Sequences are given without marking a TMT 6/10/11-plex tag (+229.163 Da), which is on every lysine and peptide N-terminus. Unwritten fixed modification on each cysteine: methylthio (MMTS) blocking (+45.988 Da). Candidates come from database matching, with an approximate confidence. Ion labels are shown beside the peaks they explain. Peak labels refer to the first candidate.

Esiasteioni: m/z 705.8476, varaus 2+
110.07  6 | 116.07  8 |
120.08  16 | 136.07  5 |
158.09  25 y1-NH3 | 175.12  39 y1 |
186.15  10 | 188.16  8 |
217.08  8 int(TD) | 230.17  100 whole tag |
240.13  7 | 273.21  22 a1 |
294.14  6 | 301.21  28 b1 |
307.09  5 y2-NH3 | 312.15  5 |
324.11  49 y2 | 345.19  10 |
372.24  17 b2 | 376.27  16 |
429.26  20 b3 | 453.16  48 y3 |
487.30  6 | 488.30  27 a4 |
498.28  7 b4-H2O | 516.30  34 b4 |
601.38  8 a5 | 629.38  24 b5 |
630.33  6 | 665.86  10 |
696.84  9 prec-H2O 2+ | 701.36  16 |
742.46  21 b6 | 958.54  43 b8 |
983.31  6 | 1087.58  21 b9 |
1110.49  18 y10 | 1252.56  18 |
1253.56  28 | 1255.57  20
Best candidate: AAGSLLTDECR
Assignment confidence: very high, 99%
Calculated monoisotopic mass: 1409.6846 Da
Intensity explained: 73%
Backbone bonds with an ion: 9 of 10
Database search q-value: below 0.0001
Measured neutral mass: 1409.681 Da

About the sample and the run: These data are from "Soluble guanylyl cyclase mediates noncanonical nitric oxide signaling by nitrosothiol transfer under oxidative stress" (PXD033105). The study covers Mus musculus and Rattus norvegicus. The study asks how soluble guanylyl cyclase (GC1) alpha subunit transfers nitrosothiols to other proteins (transnitrosation) under oxidative stress, including to oxidized thioredoxin 1 and RhoA. Cysteine S-nitrosation targets were identified by TMT-labelled quantitative proteomics with biotin-switch enrichment of modified peptides. Proteins were cut into peptides with trypsin. Instrument of acquisition: Q Exactive HF.